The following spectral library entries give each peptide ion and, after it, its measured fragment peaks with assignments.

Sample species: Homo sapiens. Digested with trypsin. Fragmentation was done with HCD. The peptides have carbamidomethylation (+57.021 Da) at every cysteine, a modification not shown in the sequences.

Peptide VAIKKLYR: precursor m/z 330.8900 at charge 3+
110.072 | 3
112.087 | 2 (imm(R-NH3))
119.049 | 2
120.081 | 5
129.102 | 100
130.086 | 2
136.076 | 12 (imm(Y))
143.118 | 17 (a2)
147.113 | 4
149.024 | 2
157.134 | 22
171.113 | 3 (b2)
173.128 | 11
174.992 | 2
175.119 | 27 (y1)
176.989 | 4
183.149 | 2
197.164 | 2
203.000 | 2
213.992 | 4
218.995 | 3
225.159 | 2
228.978 | 2
242.186 | 10 (internal IK)
242.622 | 2
246.990 | 8
254.011 | 7
256.003 | 5
257.196 | 3 (internal KK)
265.972 | 2
265.999 | 8
280.700 | 2
284.009 | 12
288.980 | 19
289.103 | 2
295.194 | 11
313.204 | 9
313.276 | 9
321.156 | 2 (y2-NH3)
321.706 | 10
338.182 | 22 (y2)
345.715 | 14 (y5-NH3²⁺)
354.230 | 27 (y5²⁺)
379.721 | 3
402.281 | 3
408.685 | 2
410.774 | 11 (y6²⁺)
414.740 | 3
441.312 | 2
446.292 | 37 (y7²⁺)
451.266 | 47 (y3)
456.066 | 2
486.322 | 2
486.924 | 2
500.673 | 2
505.175 | 2
531.122 | 2
542.153 | 2
562.334 | 9 (y4-NH3)
579.360 | 95 (y4)
673.977 | 2
690.409 | 2
707.456 | 32 (y5)
977.359 | 2
Chance of being right: 90%

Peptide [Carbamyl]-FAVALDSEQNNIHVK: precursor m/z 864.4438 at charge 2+
101.071 | 5 (imm(Q))
110.072 | 8 (imm(H))
120.081 | 20 (imm(F))
129.102 | 15 (y1-H2O)
130.086 | 9 (y1-NH3)
136.076 | 13
143.118 | 6 (internal AV-CO)
147.113 | 17 (y1)
157.134 | 5
159.092 | 6
163.087 | 12 (a1)
171.113 | 10 (internal AV)
175.119 | 10
191.082 | 39 (b1)
201.124 | 6 (internal LD-CO)
215.140 | 5
219.113 | 8
229.119 | 5 (internal LD)
237.135 | 8 (internal HV)
242.150 | 10 (internal AVA)
244.165 | 7
246.181 | 8 (y2)
249.160 | 5
261.158 | 4
262.119 | 100 (b2)
284.197 | 5 (internal VAL)
285.157 | 4
300.155 | 5 (internal ALD)
333.192 | 14 (a3)
361.187 | 71 (b3)
383.240 | 22 (y3)
432.224 | 49 (b4)
469.315 | 11
481.314 | 6
496.324 | 4 (y4)
545.310 | 5 (b5)
648.831 | 5 (y11²⁺)
684.347 | 6 (y12²⁺)
724.411 | 9 (y6)
760.396 | 5 (y14-H2O²⁺)
789.390 | 4
835.433 | 6
850.445 | 7
850.770 | 9
851.108 | 4
852.471 | 8 (y7)
855.927 | 5 (precursor-NH3²⁺)
859.099 | 19
859.433 | 20
859.768 | 16
861.442 | 7
862.416 | 8
981.505 | 9 (y8)
1037.476 | 5
1051.483 | 5
1068.544 | 20 (y9)
1099.512 | 6
1122.519 | 4
1150.540 | 5
1166.552 | 6 (y10-NH3)
1183.571 | 36 (y10)
1221.579 | 6
1296.656 | 24 (y11)
1367.692 | 24 (y12)
Chance of being right: 99%

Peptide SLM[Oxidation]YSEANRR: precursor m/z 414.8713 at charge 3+
112.088 | 1 (imm(R-NH3))
128.108 | 3
129.053 | 2
136.077 | 10 (imm(Y))
173.130 | 74 (a2)
175.120 | 6 (y1)
180.103 | 2
199.060 | 1
201.125 | 8 (b2)
213.993 | 1
219.115 | 5
247.109 | 1
258.655 | 5 (y4²⁺)
261.130 | 1 (internal LM[Oxidation])
283.113 | 4
284.013 | 5
297.955 | 2
310.987 | 1
321.968 | 9
323.178 | 4 (y5²⁺)
326.832 | 7
344.979 | 1
364.526 | 7
366.693 | 13 (y6²⁺)
385.860 | 4 (y9³⁺)
387.533 | 1
393.537 | 5 (precursor-CH4SO³⁺)
406.222 | 2
428.239 | 2 (y3-NH3)
439.221 | 2 (y7-H2O²⁺)
439.716 | 3 (y7-NH3²⁺)
448.226 | 47 (y7²⁺)
453.220 | 5
476.233 | 15
480.736 | 1
481.234 | 7
489.745 | 100 (y8-CH4SO²⁺)
499.277 | 3 (y4-NH3)
503.744 | 1
512.741 | 3 (y8-H2O²⁺)
513.230 | 2 (y8-NH3²⁺)
521.745 | 54 (y8²⁺)
546.286 | 6
628.321 | 4 (y5-NH3)
715.353 | 11 (y6-NH3)
822.375 | 1
878.416 | 1 (y7-NH3)
Chance of being right: 99%

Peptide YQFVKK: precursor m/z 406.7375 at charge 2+
110.072 | 2
119.050 | 7
120.082 | 4 (imm(F))
129.103 | 61 (y1-H2O)
130.087 | 12 (y1-NH3)
136.076 | 100 (imm(Y))
147.045 | 5
147.114 | 14 (y1)
164.071 | 1
175.120 | 4
181.062 | 4
181.098 | 29
181.113 | 1
202.087 | 1
219.150 | 5 (internal FV-CO)
228.172 | 6 (internal VK)
247.145 | 3 (internal FV)
249.160 | 1
257.199 | 9 (y2-H2O)
258.077 | 4
258.124 | 1
275.104 | 10 (b2-NH3)
275.209 | 17 (y2)
292.130 | 26 (b2)
357.191 | 1
374.277 | 5 (y3)
375.203 | 3 (internal QFV)
376.167 | 3
389.222 | 1
393.251 | 1
404.162 | 5
439.201 | 5 (b3)
475.302 | 1
485.290 | 1
503.233 | 2
503.342 | 3
521.347 | 32 (y4)
631.395 | 4
632.381 | 9 (y5-NH3)
649.413 | 7 (y5)
Chance of being right: 99%